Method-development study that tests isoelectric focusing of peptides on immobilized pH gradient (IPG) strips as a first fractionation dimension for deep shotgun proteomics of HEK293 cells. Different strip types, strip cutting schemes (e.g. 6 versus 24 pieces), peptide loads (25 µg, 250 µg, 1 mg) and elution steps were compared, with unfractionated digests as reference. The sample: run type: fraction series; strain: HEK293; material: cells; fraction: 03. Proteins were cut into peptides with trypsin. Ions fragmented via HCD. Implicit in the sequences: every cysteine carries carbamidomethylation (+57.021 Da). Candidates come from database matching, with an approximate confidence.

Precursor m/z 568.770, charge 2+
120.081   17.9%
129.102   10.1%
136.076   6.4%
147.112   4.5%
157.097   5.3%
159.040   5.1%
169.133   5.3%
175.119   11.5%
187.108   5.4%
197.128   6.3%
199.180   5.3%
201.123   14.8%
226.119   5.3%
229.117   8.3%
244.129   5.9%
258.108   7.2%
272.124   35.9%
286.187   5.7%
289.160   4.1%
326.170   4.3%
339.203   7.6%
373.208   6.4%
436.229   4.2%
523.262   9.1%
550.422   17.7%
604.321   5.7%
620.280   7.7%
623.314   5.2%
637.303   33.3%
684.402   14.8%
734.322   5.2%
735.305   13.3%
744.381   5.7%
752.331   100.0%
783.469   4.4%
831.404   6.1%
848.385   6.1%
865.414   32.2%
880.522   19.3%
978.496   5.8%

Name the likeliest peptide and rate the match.
[+43.0058]-DLIDNSFNR - 99%

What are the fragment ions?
[(120.081, "imm. F"), (159.040, "b1"), (175.119, "y1"), (201.123, "ID-CO internal"), (229.117, "ID internal"), (244.129, "a2"), (272.124, "b2"), (289.160, "y2"), (436.229, "y3"), (523.262, "y4"), (620.280, "y5-NH3"), (637.303, "y5"), (734.322, "y6-H2O"), (735.305, "y6-NH3"), (752.331, "y6"), (848.385, "b7"), (865.414, "y7"), (978.496, "y8")]

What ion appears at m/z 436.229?
The m/z 436.229 peak is y3, meaning the last 3 residues (FNR), charge 1+.

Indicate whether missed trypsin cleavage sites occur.
None.